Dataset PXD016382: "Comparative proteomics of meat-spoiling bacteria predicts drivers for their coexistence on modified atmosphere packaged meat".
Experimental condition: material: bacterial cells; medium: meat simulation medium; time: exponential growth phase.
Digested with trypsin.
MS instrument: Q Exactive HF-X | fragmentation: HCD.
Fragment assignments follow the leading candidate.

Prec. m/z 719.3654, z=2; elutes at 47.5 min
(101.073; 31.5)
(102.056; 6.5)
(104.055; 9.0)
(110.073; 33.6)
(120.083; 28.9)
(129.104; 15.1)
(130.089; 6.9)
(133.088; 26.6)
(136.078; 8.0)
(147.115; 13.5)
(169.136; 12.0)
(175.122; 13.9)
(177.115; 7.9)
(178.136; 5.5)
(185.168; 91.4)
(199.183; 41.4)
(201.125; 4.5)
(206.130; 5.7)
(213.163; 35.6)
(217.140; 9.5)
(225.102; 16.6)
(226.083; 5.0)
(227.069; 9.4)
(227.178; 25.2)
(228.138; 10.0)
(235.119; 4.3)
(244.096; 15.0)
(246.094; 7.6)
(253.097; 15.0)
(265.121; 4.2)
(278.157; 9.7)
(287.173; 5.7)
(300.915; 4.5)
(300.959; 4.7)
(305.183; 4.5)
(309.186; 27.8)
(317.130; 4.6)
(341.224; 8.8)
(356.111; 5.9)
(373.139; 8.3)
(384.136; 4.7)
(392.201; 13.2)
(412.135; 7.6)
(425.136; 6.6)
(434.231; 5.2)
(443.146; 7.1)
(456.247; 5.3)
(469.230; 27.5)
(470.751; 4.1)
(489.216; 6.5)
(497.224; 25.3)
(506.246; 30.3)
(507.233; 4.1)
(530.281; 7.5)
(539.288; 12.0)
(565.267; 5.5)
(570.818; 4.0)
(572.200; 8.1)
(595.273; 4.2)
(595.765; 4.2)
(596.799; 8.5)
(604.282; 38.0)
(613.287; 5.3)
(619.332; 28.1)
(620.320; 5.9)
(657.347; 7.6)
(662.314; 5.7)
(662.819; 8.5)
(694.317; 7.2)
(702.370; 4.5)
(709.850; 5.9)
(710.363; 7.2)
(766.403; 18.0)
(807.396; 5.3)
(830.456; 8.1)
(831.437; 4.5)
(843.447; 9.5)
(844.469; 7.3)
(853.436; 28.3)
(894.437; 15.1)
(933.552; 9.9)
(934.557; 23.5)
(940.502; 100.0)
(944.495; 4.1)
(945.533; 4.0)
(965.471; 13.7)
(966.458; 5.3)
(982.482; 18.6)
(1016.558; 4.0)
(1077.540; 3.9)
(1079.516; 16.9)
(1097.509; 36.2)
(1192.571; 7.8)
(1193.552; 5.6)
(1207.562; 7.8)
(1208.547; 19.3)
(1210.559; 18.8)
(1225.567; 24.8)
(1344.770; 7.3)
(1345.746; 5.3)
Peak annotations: immonium Q = 101.073, immonium E = 102.056, immonium M = 104.055, immonium F = 120.083, y1-H2O = 129.104, y1-NH3 = 130.089, y1 = 147.115, a2 = 185.168, b2 = 213.163, y2 = 278.157, b3 = 341.224, QDE internal = 373.139, y3 = 392.201, b4 = 456.247, y4-NH3 = 489.216, y4 = 506.246, y10-H2O++ = 604.282, y10++ = 613.287, y5 = 619.332, y11++ = 662.819, prec-H2O++ = 710.363, y6 = 766.403, y7 = 853.436, y8 = 982.482, y9 = 1097.509, y10-H2O = 1207.562, y10-NH3 = 1208.547, y10 = 1225.567
Call: LVQDESFLNNMK
Confidence: 0.99
Mods: none
Elemental formula: C62H100N16O21S
Calculated monoisotopic mass: 1436.6970 Da
Precursor error: +13.4 ppm
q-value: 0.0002
Protein match: Endolytic murein transglycosylase (mltG, A0A7Z8CXL3)
Measured neutral mass: 1436.716 Da
Order not shown by the fragments: none
Likely co-fragmented peptide: LIMNASIEMEGTK (2+), giving b2 = 227.178, y4 = 434.231, y6 = 694.317, y8 = 894.437, y9 = 965.471, y10 = 1079.516, y11 = 1210.559